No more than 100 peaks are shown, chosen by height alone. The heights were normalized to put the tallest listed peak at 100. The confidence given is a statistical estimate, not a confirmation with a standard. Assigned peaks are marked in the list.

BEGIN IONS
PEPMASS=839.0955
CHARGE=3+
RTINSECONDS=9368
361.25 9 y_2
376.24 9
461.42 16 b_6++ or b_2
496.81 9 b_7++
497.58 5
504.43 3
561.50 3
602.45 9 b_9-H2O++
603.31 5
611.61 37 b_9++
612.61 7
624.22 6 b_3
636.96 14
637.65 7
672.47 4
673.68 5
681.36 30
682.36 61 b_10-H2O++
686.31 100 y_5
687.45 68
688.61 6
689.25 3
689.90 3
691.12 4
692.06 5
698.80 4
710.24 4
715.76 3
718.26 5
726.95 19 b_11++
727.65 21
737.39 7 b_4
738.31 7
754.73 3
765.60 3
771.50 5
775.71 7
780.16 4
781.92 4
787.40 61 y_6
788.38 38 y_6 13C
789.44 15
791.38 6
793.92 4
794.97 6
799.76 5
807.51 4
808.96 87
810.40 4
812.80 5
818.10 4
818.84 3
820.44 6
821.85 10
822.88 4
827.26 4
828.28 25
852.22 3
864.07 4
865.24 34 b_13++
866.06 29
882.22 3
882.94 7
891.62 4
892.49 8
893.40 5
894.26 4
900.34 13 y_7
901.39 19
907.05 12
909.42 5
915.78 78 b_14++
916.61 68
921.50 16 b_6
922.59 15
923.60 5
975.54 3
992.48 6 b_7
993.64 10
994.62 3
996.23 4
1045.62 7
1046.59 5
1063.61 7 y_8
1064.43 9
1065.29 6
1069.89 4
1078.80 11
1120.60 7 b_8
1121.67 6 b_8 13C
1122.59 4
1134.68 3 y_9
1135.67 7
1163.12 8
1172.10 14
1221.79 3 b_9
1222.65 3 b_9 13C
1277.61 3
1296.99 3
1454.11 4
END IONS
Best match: (+229.16)-AC(+57.02)YLALAQTC(+57.02)AYLTPDLWR
Match confidence: 0.99
Could also be: none
Modified residues: a TMT 6/10/11-plex tag on the N-terminus, carbamidomethylation on C2 and carbamidomethylation on C10 | Intensity explained: 43% | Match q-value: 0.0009 | Protein: Small ribosomal subunit protein uS5 (PAPYR_3438, A0ABQ9YN29) | Organism: Paratrimastix pyriformis | Residues whose order the peaks leave open: A1-Y3, A5-L6, P15-L17, W18-R19

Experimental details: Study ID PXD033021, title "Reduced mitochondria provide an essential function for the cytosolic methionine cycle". Species sampled: Paratrimastix pyriformis. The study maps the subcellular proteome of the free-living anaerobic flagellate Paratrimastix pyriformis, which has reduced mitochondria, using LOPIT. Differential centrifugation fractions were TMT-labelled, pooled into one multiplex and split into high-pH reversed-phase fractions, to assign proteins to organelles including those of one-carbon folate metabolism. Recorded for this sample: material: cells; tmt channels: differential centrifugation subcellular fractions (LOPIT). Digest: trypsin. Fragmentation was carried out by CID, with Orbitrap Fusion as the instrument. Fragment masses are of low resolution, good to about 0.5 m/z.